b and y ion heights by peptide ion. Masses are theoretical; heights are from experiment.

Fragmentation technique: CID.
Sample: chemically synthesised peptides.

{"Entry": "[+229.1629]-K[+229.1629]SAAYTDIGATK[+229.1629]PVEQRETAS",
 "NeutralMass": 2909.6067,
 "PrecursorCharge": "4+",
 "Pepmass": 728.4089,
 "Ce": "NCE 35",
 "data": {"294.218": [2.0, "b1 2+"],"337.734": [3.0, "b2 2+"],"373.252": [7.0, "b3 2+"],"408.771": [15.0, "b4 2+"],"490.302": [13.0, "b5 2+"],"540.826": [7.0, "b6 2+"],"563.278": [2.0, "y5"],"587.428": [7.0, "b1"],"598.340": [100.0, "b7 2+"],"632.378": [34.0, "b12 3+"],"654.882": [17.0, "b8 2+"],"664.729": [3.0, "b13 3+"],"674.460": [8.0, "b2"],"683.393": [22.0, "b9 2+"],"687.383": [6.0, "y10 2+"],"691.337": [27.0, "y6"],"697.752": [12.0, "b14 3+"],"718.911": [5.0, "b10 2+"],"737.907": [3.0, "y11 2+"],"740.766": [10.0, "b15 3+"],"745.497": [1.0, "b3"],"769.435": [6.0, "b11 2+"],"773.425": [6.0, "y12 2+"],"783.452": [4.0, "b16 3+"],"801.936": [23.0, "y13 2+"],"816.534": [3.0, "b4"],"820.380": [2.0, "y7"],"858.478": [53.0, "y14 2+"],"878.500": [1.0, "b18 3+"],"915.992": [12.0, "y15 2+"],"919.448": [34.0, "y8"],"948.064": [5.0, "b12 2+"],"966.515": [12.0, "y16 2+"],"979.598": [2.0, "b5"],"996.590": [1.0, "b13 2+"],"1016.501": [26.0, "y9"],"1048.047": [8.0, "y17 2+"],"1083.566": [7.0, "y18 2+"],"1110.646": [1.0, "b15 2+"],"1119.084": [2.0, "y19 2+"],"1162.600": [4.0, "y20 2+"],"1195.672": [4.0, "b7"]}}

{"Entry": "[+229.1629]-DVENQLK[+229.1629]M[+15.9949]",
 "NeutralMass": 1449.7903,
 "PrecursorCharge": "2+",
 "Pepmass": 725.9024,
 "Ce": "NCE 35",
 "data": {"345.197": [20.0, "b1"],"573.308": [20.0, "b3"],"643.379": [100.0, "b7 2+"],"815.410": [20.0, "b5"],"878.497": [10.0, "y5"],"928.494": [20.0, "b6"]}}

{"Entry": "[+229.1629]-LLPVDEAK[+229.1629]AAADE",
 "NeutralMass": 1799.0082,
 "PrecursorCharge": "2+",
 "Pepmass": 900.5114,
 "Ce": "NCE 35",
 "data": {"343.254": [25.0, "b1"],"456.338": [35.0, "b2"],"553.391": [3.0, "b3"],"624.319": [1.0, "y10 2+"],"652.460": [3.0, "b4"],"662.916": [14.0, "b8 2+"],"672.846": [1.0, "y11 2+"],"698.434": [19.0, "b9 2+"],"729.388": [3.0, "y12 2+"],"733.953": [26.0, "b10 2+"],"767.486": [41.0, "b5"],"769.471": [25.0, "b11 2+"],"826.985": [100.0, "b12 2+"],"833.457": [6.0, "y6"],"904.494": [2.0, "y7"],"967.566": [2.0, "b7"],"1033.536": [31.0, "y8"],"1148.563": [7.0, "y9"],"1247.632": [1.0, "y10"],"1344.684": [48.0, "y11"],"1457.769": [10.0, "y12"]}}

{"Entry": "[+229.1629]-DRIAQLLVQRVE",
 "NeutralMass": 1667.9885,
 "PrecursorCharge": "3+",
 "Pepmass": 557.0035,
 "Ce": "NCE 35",
 "data": {"247.129": [5.7, "y2"],"251.153": [25.7, "b2 2+"],"343.213": [11.4, "b4 2+"],"345.197": [14.3, "b1"],"403.230": [8.6, "y3"],"407.243": [51.4, "b5 2+"],"463.785": [77.1, "b6 2+"],"492.795": [8.6, "y8 2+"],"501.298": [5.7, "b2"],"520.327": [85.7, "b7 2+"],"531.289": [45.7, "y4"],"569.861": [100.0, "b8 2+"],"614.382": [5.7, "b3"],"630.357": [85.7, "y5"],"633.890": [71.4, "b9 2+"],"662.907": [42.9, "y11 2+"],"685.419": [5.7, "b4"],"711.941": [5.7, "b10 2+"],"743.441": [74.3, "y6"],"761.475": [2.9, "b11 2+"],"813.478": [8.6, "b5"],"856.525": [28.6, "y7"],"926.562": [8.6, "b6"],"984.584": [5.7, "y8"],"1039.646": [8.6, "b7"],"1055.621": [5.7, "y9"],"1138.715": [5.7, "b8"],"1168.705": [5.7, "y10"]}}

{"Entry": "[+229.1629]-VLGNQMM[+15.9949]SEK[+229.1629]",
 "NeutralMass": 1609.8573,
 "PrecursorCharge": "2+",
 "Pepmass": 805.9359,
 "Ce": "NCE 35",
 "data": {"329.239": [100.0, "b1"],"376.276": [100.0, "y1"],"442.323": [50.0, "b2"],"1169.549": [50.0, "y8"],"1282.633": [50.0, "y9"]}}

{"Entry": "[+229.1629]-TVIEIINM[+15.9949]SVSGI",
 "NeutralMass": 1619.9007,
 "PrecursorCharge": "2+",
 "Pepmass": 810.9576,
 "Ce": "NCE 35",
 "data": {"276.155": [7.7, "y3"],"331.218": [3.8, "b1"],"430.286": [15.4, "b2"],"462.256": [7.7, "y5"],"543.370": [23.1, "b3"],"609.291": [7.7, "y6"],"672.413": [23.1, "b4"],"723.334": [73.1, "y7"],"785.497": [42.3, "b5"],"836.418": [15.4, "y8"],"898.581": [100.0, "b6"],"949.502": [15.4, "y9"],"1012.624": [15.4, "b7"],"1078.545": [19.2, "y10"],"1159.659": [30.8, "b8"],"1191.629": [11.5, "y11"],"1246.691": [7.7, "b9"],"1345.760": [34.6, "b10"]}}

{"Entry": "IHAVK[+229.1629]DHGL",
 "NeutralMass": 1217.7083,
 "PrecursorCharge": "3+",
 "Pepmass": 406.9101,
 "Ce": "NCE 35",
 "data": {"189.123": [3.0, "y2"],"251.150": [31.0, "b2"],"322.187": [4.0, "b3"],"326.182": [6.0, "y3"],"389.760": [4.0, "b5 2+"],"399.737": [4.0, "y5 2+"],"447.274": [5.0, "b6 2+"],"449.271": [8.0, "y6 2+"],"484.790": [100.0, "y7 2+"],"515.803": [13.0, "b7 2+"],"544.314": [5.0, "b8 2+"],"553.319": [22.0, "y8 2+"]}}

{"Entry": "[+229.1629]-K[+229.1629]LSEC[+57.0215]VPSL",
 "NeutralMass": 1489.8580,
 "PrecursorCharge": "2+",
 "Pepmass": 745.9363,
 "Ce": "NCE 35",
 "data": {"316.187": [15.0, "y3"],"415.255": [1.0, "y4"],"458.797": [5.0, "b4 2+"],"538.812": [61.0, "b5 2+"],"575.286": [2.0, "y5"],"587.428": [7.0, "b1"],"588.347": [100.0, "b6 2+"],"636.873": [9.0, "b7 2+"],"680.389": [23.0, "b8 2+"],"700.512": [2.0, "b2"],"916.587": [4.0, "b4"],"1076.617": [6.0, "b5"],"1175.686": [44.0, "b6"]}}

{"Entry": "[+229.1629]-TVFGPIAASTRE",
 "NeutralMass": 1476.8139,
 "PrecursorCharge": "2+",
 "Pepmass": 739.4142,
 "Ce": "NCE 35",
 "data": {"304.162": [4.0, "y2"],"331.218": [44.0, "b1"],"405.209": [2.0, "y3"],"422.730": [12.0, "y8 2+"],"430.286": [62.0, "b2"],"492.241": [10.0, "y4"],"563.278": [12.0, "y5"],"577.355": [52.0, "b3"],"634.315": [72.0, "y6"],"665.888": [74.0, "b11 2+"],"731.429": [18.0, "b5"],"747.400": [2.0, "y7"],"844.513": [78.0, "b6"],"901.474": [78.0, "y9"],"915.550": [36.0, "b7"],"986.587": [36.0, "b8"],"1048.542": [100.0, "y10"],"1073.619": [12.0, "b9"],"1147.611": [48.0, "y11"],"1174.667": [6.0, "b10"]}}

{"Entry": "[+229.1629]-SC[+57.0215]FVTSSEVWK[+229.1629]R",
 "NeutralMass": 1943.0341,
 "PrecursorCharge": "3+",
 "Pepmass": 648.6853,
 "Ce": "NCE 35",
 "data": {"266.692": [1.8, "y2 2+"],"317.202": [8.8, "b1"],"359.732": [7.0, "y3 2+"],"409.266": [100.0, "y4 2+"],"473.787": [7.0, "y5 2+"],"477.233": [21.1, "b2"],"517.303": [7.0, "y6 2+"],"532.377": [5.3, "y2"],"560.819": [8.8, "y7 2+"],"611.343": [19.3, "y8 2+"],"624.301": [33.3, "b3"],"660.877": [14.0, "y9 2+"],"718.456": [12.3, "y3"],"723.370": [36.8, "b4"],"734.411": [22.8, "y10 2+"],"814.427": [40.4, "y11 2+"],"817.525": [8.8, "y4"],"824.417": [17.5, "b5"],"885.468": [75.4, "b11 2+"],"911.449": [10.5, "b6"],"946.567": [5.3, "y5"],"998.481": [5.3, "b7"],"1033.599": [5.3, "y6"],"1120.631": [5.3, "y7"],"1127.524": [33.3, "b8"],"1221.679": [8.8, "y8"],"1226.592": [10.5, "b9"],"1320.747": [1.8, "y9"],"1412.672": [1.8, "b10"]}}

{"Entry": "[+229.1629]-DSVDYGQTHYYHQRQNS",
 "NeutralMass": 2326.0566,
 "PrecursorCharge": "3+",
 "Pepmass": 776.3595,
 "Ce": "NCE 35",
 "data": {"345.197": [13.8, "b1"],"385.189": [1.1, "y6 2+"],"432.229": [4.3, "b2"],"466.720": [2.1, "y7 2+"],"504.252": [12.8, "y4"],"531.298": [12.8, "b3"],"616.781": [45.7, "y9 2+"],"632.311": [26.6, "y5"],"646.325": [93.6, "b4"],"667.305": [19.1, "y10 2+"],"698.323": [52.1, "b10 2+"],"731.335": [10.6, "y11 2+"],"759.845": [40.4, "y12 2+"],"769.370": [20.2, "y6"],"779.854": [8.5, "b11 2+"],"809.388": [11.7, "b5"],"841.377": [100.0, "y13 2+"],"848.384": [26.6, "b12 2+"],"866.409": [10.6, "b6"],"898.890": [3.2, "y14 2+"],"912.413": [14.9, "b13 2+"],"932.433": [56.4, "y7"],"948.425": [2.1, "y15 2+"],"990.464": [12.8, "b14 2+"],"991.941": [19.1, "y16 2+"],"994.468": [21.3, "b7"],"1095.497": [68.1, "y8"],"1111.514": [2.1, "b16 2+"],"1232.574": [12.8, "b9"],"1333.603": [3.2, "y10"],"1395.638": [5.3, "b10"]}}

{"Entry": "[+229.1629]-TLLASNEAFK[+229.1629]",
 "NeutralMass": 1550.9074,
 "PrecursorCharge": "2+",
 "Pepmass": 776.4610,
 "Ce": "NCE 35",
 "data": {"331.218": [27.0, "b1"],"376.276": [46.0, "y1"],"444.302": [61.0, "b2"],"462.753": [2.0, "y6 2+"],"523.344": [42.0, "y2"],"557.386": [84.0, "b3"],"594.381": [55.0, "y3"],"611.356": [1.0, "y9 2+"],"628.423": [58.0, "b4"],"715.455": [25.0, "b5"],"723.424": [20.0, "y4"],"829.498": [18.0, "b6"],"837.467": [29.0, "y5"],"924.499": [81.0, "y6"],"958.541": [45.0, "b7"],"995.536": [100.0, "y7"],"1029.578": [36.0, "b8"],"1108.620": [60.0, "y8"],"1176.646": [32.0, "b9"],"1221.704": [35.0, "y9"]}}

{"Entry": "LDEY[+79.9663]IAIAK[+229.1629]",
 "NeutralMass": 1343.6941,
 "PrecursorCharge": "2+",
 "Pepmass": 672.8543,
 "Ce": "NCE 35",
 "data": {"229.118": [2.0, "b2"],"316.221": [1.0, "y4 2+"],"358.161": [12.0, "b3"],"372.763": [2.0, "y5 2+"],"376.276": [75.0, "y1"],"447.313": [100.0, "y2"],"558.799": [8.0, "y7 2+"],"560.397": [38.0, "y3"],"601.191": [20.0, "b4"],"616.312": [4.0, "y8 2+"],"631.434": [35.0, "y4"],"714.275": [17.0, "b5"],"744.518": [10.0, "y5"],"785.312": [36.0, "b6"],"898.396": [58.0, "b7"],"969.433": [42.0, "b8"],"987.548": [9.0, "y6"],"1116.590": [6.0, "y7"]}}

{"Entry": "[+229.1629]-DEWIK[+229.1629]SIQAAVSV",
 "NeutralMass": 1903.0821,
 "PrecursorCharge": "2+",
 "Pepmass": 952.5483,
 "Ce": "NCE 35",
 "data": {"345.197": [2.0, "b1"],"474.240": [3.0, "b2"],"609.350": [4.0, "b6 2+"],"660.319": [3.0, "b3"],"665.892": [8.0, "b7 2+"],"715.932": [2.0, "y11 2+"],"729.922": [19.0, "b8 2+"],"765.440": [28.0, "b9 2+"],"773.403": [4.0, "b4"],"800.959": [100.0, "b10 2+"],"850.493": [87.0, "b11 2+"],"894.009": [27.0, "b12 2+"],"1130.661": [3.0, "b5"],"1131.693": [4.0, "y9"],"1217.693": [1.0, "b6"],"1244.778": [1.0, "y10"],"1330.777": [3.0, "b7"],"1430.857": [2.0, "y11"],"1458.836": [1.0, "b8"],"1559.899": [1.0, "y12"]}}